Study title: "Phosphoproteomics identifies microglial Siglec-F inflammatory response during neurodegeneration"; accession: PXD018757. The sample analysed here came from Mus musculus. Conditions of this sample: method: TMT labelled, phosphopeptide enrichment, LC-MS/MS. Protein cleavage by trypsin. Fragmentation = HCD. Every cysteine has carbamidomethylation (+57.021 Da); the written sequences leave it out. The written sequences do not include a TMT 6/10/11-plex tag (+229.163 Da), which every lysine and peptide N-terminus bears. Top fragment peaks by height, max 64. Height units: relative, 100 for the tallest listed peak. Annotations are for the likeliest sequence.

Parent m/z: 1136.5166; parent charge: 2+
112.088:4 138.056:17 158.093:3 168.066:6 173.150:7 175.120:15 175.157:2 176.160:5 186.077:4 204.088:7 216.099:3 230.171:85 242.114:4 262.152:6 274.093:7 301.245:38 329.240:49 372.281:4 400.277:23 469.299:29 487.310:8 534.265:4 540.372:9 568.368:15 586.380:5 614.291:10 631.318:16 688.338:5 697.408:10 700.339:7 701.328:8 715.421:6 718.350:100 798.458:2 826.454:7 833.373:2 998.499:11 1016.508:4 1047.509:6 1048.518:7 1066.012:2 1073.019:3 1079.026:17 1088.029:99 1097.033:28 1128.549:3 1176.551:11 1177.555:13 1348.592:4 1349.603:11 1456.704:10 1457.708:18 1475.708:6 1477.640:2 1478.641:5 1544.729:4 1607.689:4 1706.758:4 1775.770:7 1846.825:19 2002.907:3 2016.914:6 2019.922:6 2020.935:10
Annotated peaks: y1 +R at 175.12, y2 +S at 262.15, y5 +GSQ at 534.27, y6 +P at 631.32, y7 +S at 718.35, y8 +D at 833.37, y10 +TL at 1047.51, y11 +E at 1176.55, y13 +GD at 1348.59, y14 +E at 1477.64, b1 +V at 329.24, b2 +A at 400.28, y1-17 at 158.09, y6-17 at 614.29, y7-18 at 700.34, y7-17 at 701.33, b3-98 at 469.30, b4-98 at 568.37, b5-98 at 697.41, b6-98 at 826.45, b8-98 at 998.50, b12-98 at 1456.70, a1 at 301.25, a2 at 372.28, int. SQ at 216.10, int. SPG at 242.11, immonium R-17 at 112.09, whole tag at 230.17, y10 isotope at 1048.52, y11 isotope at 1177.56, b12-98 isotope at 1457.71
Suggested sequence: VAS(+79.97)VEEGDETLDSPGSQSR
P(correct): 0.99
Modified residues: phosphorylation on S3
Calculated mass: 2271.0107 Da
Explained intensity: 61%
Bonds covered: 12 of 18
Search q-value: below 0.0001
Protein match: 1-phosphatidylinositol 4,5-bisphosphate phosphodiesterase eta-2 (Plch2, A2AP18)
Protein positions: 674-692
Species: Mus musculus
Measured neutral mass: 2271.019 Da
Order taken from the database: S3-E5, G7-D8, T10-L11, G15-Q17